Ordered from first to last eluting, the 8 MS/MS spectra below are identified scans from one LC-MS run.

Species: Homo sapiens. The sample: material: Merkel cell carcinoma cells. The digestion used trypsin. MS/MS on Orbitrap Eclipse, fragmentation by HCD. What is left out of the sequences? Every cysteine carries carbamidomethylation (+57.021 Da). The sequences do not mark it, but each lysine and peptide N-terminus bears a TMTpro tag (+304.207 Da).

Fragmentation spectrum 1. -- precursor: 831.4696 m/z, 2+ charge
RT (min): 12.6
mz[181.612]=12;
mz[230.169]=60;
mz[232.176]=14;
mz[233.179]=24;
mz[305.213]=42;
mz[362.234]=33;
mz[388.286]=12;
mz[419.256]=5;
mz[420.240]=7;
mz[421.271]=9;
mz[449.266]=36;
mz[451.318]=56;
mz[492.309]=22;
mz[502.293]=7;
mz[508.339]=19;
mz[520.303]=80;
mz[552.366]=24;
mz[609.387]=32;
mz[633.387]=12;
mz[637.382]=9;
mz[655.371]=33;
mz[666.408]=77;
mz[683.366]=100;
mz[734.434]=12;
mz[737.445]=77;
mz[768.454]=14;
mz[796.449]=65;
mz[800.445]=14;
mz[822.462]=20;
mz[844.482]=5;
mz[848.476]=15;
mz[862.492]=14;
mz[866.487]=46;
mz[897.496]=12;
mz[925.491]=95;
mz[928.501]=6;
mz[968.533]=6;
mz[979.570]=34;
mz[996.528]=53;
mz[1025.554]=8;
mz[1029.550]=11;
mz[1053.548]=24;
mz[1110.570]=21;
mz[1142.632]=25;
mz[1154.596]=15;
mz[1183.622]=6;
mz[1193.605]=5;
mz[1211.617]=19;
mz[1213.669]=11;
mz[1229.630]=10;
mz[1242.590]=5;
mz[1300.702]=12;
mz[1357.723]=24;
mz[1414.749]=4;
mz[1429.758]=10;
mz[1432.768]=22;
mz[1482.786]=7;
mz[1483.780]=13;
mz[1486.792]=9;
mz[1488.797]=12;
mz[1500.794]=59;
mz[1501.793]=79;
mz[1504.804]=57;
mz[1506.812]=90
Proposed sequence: GSAYLEAGGTK [firm, 99%]
Formula: C61[13C]14H122N14[15N]4O23; Monoisotopic mass: 1660.9281 Da; Mass error: -2.1 ppm; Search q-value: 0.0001
Explained peaks: 305.213 (tag ion) | 362.234 (b1) | 421.271 (a2) | 449.266 (b2) | 451.318 (y1) | 492.309 (a3) | 502.293 (b3-H2O) | 520.303 (b3) | 552.366 (y2) | 609.387 (y3) | 655.371 (a4) | 666.408 (y4) | 683.366 (b4) | 737.445 (y5) | 768.454 (a5) | 796.449 (b5) | 822.462 (prec-H2O^2) | 848.476 (y6-H2O) | 866.487 (y6) | 897.496 (a6) | 925.491 (b6) | 968.533 (a7) | 979.570 (y7) | 996.528 (b7) | 1025.554 (a8) | 1053.548 (b8) | 1110.570 (b9) | 1142.632 (y8) | 1183.622 (a10) | 1193.605 (b10-H2O) | 1211.617 (b10) | 1213.669 (y9) | 1300.702 (y10)

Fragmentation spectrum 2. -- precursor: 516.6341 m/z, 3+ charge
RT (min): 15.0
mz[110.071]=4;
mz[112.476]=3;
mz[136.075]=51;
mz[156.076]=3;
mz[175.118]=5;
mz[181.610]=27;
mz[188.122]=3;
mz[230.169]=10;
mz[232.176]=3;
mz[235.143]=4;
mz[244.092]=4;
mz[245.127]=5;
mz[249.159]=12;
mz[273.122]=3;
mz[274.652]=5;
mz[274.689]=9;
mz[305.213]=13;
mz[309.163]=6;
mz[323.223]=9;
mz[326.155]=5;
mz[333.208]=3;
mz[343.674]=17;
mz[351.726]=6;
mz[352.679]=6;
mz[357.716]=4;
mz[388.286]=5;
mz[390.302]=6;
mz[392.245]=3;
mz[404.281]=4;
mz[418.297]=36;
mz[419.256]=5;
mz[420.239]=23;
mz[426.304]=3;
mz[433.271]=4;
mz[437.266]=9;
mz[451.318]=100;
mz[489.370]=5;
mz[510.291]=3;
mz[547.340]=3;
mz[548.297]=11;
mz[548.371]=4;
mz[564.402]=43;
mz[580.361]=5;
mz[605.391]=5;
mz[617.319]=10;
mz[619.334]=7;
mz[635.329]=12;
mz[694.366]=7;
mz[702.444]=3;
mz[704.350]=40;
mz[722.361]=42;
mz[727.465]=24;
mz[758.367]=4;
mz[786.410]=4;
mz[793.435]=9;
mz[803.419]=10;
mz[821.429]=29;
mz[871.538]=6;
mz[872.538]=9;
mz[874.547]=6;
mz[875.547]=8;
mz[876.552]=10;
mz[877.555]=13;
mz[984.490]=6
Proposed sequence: DQSSVYLK [firm, 99%]
Formula: C57[13C]14H116N12[15N]4O21; Monoisotopic mass: 1546.8852 Da; Mass error: -3.1 ppm; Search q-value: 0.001
Explained peaks: 136.075 (imm Y) | 305.213 (tag ion) | 392.245 (a1) | 420.239 (b1) | 451.318 (y1) | 548.297 (b2) | 564.402 (y2) | 617.319 (b3-H2O) | 635.329 (b3) | 694.366 (a4) | 704.350 (b4-H2O) | 722.361 (b4) | 727.465 (y3) | 793.435 (a5) | 803.419 (b5-H2O) | 821.429 (b5) | 984.490 (b6)

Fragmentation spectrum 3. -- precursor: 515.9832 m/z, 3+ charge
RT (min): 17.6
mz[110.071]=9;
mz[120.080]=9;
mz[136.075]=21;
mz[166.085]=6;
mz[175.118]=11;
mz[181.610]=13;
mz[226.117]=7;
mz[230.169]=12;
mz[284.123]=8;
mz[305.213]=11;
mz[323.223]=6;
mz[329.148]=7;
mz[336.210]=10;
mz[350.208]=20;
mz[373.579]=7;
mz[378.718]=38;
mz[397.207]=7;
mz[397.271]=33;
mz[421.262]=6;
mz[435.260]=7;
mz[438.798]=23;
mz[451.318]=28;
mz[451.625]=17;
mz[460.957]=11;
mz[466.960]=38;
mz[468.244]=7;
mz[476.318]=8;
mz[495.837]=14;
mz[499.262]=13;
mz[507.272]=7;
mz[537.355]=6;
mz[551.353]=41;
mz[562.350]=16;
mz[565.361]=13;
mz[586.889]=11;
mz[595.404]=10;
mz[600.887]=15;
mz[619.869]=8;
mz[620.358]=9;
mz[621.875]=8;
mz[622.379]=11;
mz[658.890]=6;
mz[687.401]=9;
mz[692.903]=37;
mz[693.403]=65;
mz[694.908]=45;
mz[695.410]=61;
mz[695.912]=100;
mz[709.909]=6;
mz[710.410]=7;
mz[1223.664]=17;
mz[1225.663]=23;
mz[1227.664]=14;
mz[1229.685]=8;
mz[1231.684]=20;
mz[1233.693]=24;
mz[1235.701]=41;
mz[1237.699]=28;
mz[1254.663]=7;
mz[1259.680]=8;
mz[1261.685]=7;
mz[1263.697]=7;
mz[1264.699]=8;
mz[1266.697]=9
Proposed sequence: KRPQVYF [good, 85%]
Formula: C61[13C]14H118N14[15N]4O16; Monoisotopic mass: 1544.9324 Da; Mass error: -3.0 ppm; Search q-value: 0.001
Explained peaks: 120.080 (imm F) | 136.075 (imm Y) | 166.085 (y1) | 305.213 (tag ion) | 329.148 (y2) | 438.798 (b2-NH3^2) | 495.837 (b3^2) | 551.353 (b4-NH3^2) | 600.887 (b5-NH3^2)

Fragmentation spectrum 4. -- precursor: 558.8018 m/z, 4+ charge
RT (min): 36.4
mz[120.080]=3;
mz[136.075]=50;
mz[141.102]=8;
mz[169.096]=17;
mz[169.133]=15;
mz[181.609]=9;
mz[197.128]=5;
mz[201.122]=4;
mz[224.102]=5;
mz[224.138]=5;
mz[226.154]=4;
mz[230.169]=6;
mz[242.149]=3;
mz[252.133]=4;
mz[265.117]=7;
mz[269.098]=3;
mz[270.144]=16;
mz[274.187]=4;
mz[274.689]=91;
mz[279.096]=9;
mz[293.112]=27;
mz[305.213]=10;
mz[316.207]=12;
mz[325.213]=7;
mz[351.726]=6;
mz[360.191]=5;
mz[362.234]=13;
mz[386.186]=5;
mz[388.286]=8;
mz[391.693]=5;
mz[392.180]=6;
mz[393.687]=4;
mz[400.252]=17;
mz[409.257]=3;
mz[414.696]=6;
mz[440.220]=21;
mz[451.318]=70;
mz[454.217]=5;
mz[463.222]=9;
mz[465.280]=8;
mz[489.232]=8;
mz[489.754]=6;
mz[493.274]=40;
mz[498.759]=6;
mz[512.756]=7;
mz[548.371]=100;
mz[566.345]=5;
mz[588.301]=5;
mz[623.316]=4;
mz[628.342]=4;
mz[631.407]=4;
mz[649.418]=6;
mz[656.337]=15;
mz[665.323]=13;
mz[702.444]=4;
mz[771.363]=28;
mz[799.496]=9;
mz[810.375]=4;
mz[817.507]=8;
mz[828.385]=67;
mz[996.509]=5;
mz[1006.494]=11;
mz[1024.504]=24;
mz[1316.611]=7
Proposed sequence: GMYDGPVYEVPATPK [firm, 99%]
Formula: C90[13C]14H160N18[15N]4O29S; Monoisotopic mass: 2231.1793 Da; Mass error: -0.6 ppm; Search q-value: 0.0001
Explained peaks: 136.075 (imm Y) | 141.102 (internal PA-CO) | 169.096 (internal PA) | 169.133 (internal PV-CO) | 197.128 (internal PV) | 252.133 (internal PAT-H2O) | 265.117 (internal YE-CO) | 270.144 (internal PAT) | 274.689 (y2^2) | 279.096 (internal YD) | 293.112 (internal YE) | 305.213 (tag ion) | 316.207 (y3-H2O^2) | 325.213 (y3^2) | 351.726 (y4-H2O^2) | 360.191 (internal PVY) | 362.234 (b1) | 392.180 (internal VYE) | 400.252 (y5-H2O^2) | 409.257 (y5^2) | 451.318 (y1) | 465.280 (a2) | 489.232 (internal PVYE) | 493.274 (b2) | 548.371 (y2) | 588.301 (internal PVYEV) | 628.342 (a3) | 631.407 (y3-H2O) | 649.418 (y3) | 656.337 (b3) | 702.444 (y4-H2O) | 771.363 (b4) | 799.496 (y5-H2O) | 810.375 (b5-H2O) | 817.507 (y5) | 828.385 (b5) | 996.509 (a7) | 1006.494 (b7-H2O) | 1024.504 (b7) | 1316.611 (b9)

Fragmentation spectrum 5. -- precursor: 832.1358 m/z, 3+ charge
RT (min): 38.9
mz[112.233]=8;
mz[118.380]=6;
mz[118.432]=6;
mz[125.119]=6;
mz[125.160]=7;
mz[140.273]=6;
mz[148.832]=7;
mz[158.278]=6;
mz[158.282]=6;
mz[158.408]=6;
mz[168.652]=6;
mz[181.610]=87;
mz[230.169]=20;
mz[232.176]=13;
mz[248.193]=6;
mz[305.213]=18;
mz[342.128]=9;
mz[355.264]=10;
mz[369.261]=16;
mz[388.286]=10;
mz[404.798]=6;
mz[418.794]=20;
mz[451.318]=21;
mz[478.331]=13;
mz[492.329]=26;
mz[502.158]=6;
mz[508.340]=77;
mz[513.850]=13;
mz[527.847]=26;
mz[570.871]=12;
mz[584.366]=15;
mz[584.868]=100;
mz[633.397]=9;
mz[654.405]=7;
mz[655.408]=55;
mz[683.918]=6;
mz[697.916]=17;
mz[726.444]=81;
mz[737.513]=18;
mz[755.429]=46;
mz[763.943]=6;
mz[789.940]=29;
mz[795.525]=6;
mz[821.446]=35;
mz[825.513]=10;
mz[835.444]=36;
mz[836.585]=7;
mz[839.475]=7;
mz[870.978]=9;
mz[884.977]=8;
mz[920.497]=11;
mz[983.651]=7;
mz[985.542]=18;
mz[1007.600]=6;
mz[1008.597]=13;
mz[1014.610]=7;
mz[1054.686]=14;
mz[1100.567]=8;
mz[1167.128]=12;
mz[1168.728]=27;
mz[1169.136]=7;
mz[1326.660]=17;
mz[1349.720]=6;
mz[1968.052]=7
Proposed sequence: KVFANPEDCVAFGK [firm, 99%]
Formula: C95[13C]21H183N21[15N]6O30S; Monoisotopic mass: 2493.3872 Da; Mass error: -0.6 ppm; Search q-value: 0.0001
Explained peaks: 305.213 (tag ion) | 342.128 (internal PED) | 369.261 (b1^2) | 418.794 (b2^2) | 451.318 (y1) | 492.329 (b3^2) | 502.158 (internal PEDC) | 508.340 (y2) | 527.847 (b4^2) | 584.868 (b5^2) | 633.397 (b6^2) | 655.408 (y3) | 697.916 (b7^2) | 726.444 (y4) | 737.513 (b1) | 755.429 (b8^2) | 825.513 (y5) | 835.444 (b9^2) | 836.585 (b2) | 884.977 (b10^2) | 920.497 (b11^2) | 983.651 (b3) | 985.542 (y6) | 1054.686 (b4) | 1100.567 (y7) | 1168.728 (b5) | 1326.660 (y9)

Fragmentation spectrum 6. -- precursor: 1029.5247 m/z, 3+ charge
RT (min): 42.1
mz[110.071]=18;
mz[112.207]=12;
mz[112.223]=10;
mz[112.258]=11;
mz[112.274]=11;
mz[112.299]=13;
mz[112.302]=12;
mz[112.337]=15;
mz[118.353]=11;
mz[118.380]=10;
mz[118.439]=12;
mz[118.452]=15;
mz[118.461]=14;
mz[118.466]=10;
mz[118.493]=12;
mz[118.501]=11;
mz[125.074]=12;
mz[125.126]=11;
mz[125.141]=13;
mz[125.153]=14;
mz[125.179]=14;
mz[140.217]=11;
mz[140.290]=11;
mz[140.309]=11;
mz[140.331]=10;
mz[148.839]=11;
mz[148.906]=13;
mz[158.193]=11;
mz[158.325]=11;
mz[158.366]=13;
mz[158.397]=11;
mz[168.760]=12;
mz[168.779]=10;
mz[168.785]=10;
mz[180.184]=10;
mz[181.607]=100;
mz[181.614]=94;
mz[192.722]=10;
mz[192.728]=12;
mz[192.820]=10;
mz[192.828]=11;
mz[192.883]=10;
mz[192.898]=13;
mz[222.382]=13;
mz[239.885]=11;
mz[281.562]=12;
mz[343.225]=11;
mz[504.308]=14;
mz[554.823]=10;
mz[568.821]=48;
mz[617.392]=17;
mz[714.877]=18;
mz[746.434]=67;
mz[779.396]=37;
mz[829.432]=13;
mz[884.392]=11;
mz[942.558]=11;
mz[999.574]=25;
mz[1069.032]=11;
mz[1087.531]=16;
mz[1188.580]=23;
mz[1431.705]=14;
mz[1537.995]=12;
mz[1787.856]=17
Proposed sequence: AAGLEPVGHYEEVELTETSVNVGPER [good, 90%]
Formula: C128[13C]7H213N33[15N]2O47; Monoisotopic mass: 3085.5529 Da; Mass error: -0.2 ppm; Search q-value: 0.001
Explained peaks: 110.071 (imm H) | 504.308 (b3) | 568.821 (b9^2) | 617.392 (b4) | 714.877 (b11^2) | 746.434 (b5) | 779.396 (b12^2) | 942.558 (b7) | 999.574 (b8) | 1087.531 (y10) | 1188.580 (y11) | 1787.856 (y16)

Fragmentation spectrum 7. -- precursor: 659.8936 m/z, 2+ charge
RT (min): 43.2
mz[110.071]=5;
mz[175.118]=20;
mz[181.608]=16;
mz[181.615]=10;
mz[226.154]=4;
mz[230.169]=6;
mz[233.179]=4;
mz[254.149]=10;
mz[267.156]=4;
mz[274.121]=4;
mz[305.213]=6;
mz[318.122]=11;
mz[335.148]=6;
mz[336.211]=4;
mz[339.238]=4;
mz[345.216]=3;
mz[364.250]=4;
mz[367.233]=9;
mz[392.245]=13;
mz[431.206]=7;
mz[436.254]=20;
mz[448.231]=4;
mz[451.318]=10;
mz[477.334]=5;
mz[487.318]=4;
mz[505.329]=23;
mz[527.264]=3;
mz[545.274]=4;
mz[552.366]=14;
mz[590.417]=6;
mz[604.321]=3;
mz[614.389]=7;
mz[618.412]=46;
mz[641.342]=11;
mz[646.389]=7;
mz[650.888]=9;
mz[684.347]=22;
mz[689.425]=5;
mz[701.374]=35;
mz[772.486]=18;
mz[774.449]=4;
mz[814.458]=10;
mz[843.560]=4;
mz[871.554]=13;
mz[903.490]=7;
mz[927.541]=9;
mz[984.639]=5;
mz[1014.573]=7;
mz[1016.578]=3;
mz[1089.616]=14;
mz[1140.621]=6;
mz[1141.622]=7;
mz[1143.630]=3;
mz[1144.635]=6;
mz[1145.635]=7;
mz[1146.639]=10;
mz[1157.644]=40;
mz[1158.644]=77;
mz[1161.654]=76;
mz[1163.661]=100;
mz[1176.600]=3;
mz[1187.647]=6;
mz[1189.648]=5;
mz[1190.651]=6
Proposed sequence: SLLPGVLCR [firm, 99%]
Formula: C52[13C]7H104N14[15N]2O15S; Monoisotopic mass: 1317.7763 Da; Mass error: -2.8 ppm; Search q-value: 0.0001
Explained peaks: 175.118 (y1) | 254.149 (internal PGV) | 305.213 (tag ion) | 318.122 (y2-NH3) | 335.148 (y2) | 364.250 (a1) | 367.233 (internal LPGV) | 392.245 (b1) | 431.206 (y3-NH3) | 448.231 (y3) | 477.334 (a2) | 487.318 (b2-H2O) | 505.329 (b2) | 527.264 (internal PGVLC) | 590.417 (a3) | 604.321 (y5) | 618.412 (b3) | 650.888 (prec-H2O^2) | 684.347 (y6-NH3) | 701.374 (y6) | 772.486 (b5) | 814.458 (y7) | 843.560 (a6) | 871.554 (b6) | 927.541 (y8) | 984.639 (b7)
Likely interfering peptide: MPLQELCLHTK, 3+, precursor 660.04. Ions: 451.318 (y1) | 552.366 (y2) | 646.389 (b3) | 689.425 (y3) | 774.449 (b4) | 903.490 (b5) | 1016.578 (b6) | 1176.600 (b7)

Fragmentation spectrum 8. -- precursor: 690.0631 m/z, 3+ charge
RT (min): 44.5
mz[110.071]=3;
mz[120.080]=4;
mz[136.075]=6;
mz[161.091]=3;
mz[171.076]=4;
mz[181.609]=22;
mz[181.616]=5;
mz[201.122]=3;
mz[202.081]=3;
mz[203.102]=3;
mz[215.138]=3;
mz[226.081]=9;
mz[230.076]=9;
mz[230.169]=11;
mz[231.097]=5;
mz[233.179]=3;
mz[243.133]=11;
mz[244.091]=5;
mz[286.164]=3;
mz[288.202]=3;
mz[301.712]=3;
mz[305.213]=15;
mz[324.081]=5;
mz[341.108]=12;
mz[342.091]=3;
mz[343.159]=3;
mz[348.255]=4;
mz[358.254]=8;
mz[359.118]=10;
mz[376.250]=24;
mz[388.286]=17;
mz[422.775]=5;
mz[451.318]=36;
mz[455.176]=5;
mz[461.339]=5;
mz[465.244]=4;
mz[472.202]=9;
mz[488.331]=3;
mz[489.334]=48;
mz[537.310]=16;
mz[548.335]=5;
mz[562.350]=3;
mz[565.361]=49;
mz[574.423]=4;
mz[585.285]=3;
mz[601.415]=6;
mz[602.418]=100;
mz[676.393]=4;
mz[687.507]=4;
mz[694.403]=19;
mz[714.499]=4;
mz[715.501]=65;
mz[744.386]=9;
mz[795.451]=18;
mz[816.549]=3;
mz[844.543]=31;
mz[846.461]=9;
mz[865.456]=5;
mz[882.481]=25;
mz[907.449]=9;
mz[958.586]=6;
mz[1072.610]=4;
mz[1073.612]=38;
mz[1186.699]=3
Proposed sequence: AILLENDLSTENK [firm, 99%]
Formula: C78[13C]14H156N18[15N]4O30; Monoisotopic mass: 2067.1709 Da; Mass error: -1.6 ppm; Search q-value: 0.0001
Explained peaks: 201.122 (internal LS) | 202.081 (internal ND-CO) | 203.102 (internal TE-CO) | 215.138 (internal LE-CO) | 226.081 (internal EN-H2O) | 230.076 (internal ND) | 231.097 (internal TE) | 243.133 (internal LE) | 244.091 (internal EN) | 305.213 (tag ion) | 341.108 (internal END-H2O) | 343.159 (internal NDL) | 348.255 (a1) | 359.118 (internal END) | 376.250 (b1) | 451.318 (y1) | 461.339 (a2) | 472.202 (internal LEND) | 489.334 (b2) | 548.335 (y2-NH3) | 565.361 (y2) | 574.423 (a3) | 602.418 (b3) | 676.393 (y3-H2O) | 687.507 (a4) | 694.403 (y3) | 715.501 (b4) | 795.451 (y4) | 816.549 (a5) | 844.543 (b5) | 865.456 (y5-NH3) | 882.481 (y5) | 958.586 (b6) | 1073.612 (b7) | 1186.699 (b8)